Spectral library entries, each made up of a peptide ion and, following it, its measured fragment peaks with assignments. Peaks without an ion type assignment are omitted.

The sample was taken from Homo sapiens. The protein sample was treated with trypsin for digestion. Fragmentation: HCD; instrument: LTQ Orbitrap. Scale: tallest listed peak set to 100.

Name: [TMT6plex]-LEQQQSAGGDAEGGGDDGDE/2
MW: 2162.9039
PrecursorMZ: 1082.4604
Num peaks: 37
148.060 12 y_1
173.055 21 internal GD
216.097 9 internal QS
230.076 26 internal GGD
230.169 33 tag ion
245.076 24 y_2-18
263.087 23 y_2
287.098 26 internal GGGD
288.082 53 internal GDD
315.258 12 a_1
343.253 23 b_1
345.103 13 internal GGDD
403.106 8 internal DDGD
435.135 8 y_4
472.296 68 b_2
589.171 8 y_6-18
600.354 52 b_3
607.182 9 y_6
700.418 22 a_4
703.211 9 y_8-18
721.225 48 y_8
728.412 96 b_4
828.475 22 a_5
850.265 8 y_9
856.470 100 b_5
925.490 24 b_6-18
943.501 94 b_6
986.542 28 a_7
996.524 25 b_7-18
1014.537 78 b_7
1071.558 39 b_8
1128.577 24 b_9
1226.588 10 b_10-17
1243.607 89 b_10
1314.647 33 b_11
1443.695 40 b_12
1500.704 8 b_13
Confidence: very strong, 99%

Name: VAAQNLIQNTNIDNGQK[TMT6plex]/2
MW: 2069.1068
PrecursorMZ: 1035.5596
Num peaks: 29
171.112 21 b_2
200.103 10 internal AQ
200.139 10 internal NL-28
228.134 26 internal NL
230.169 54 tag ion
243.108 26 internal QN
314.145 24 internal AQN
356.191 11 internal QNL
370.207 21 b_4
376.275 72 y_1
385.184 10 internal AAQN
427.229 12 internal AQNL
467.225 25 b_5-17
484.252 11 b_5
504.333 11 y_2
561.354 52 y_3
580.309 19 b_6-17
597.337 26 b_6
675.397 100 y_4
790.422 88 y_5
903.508 31 y_6
1017.552 48 y_7
1118.603 48 y_8
1215.615 30 y_9-17
1232.639 59 y_9
1342.689 10 y_10-18
1343.677 53 y_10-17
1360.695 57 y_10
1473.779 30 y_11
Confidence: very strong, 99%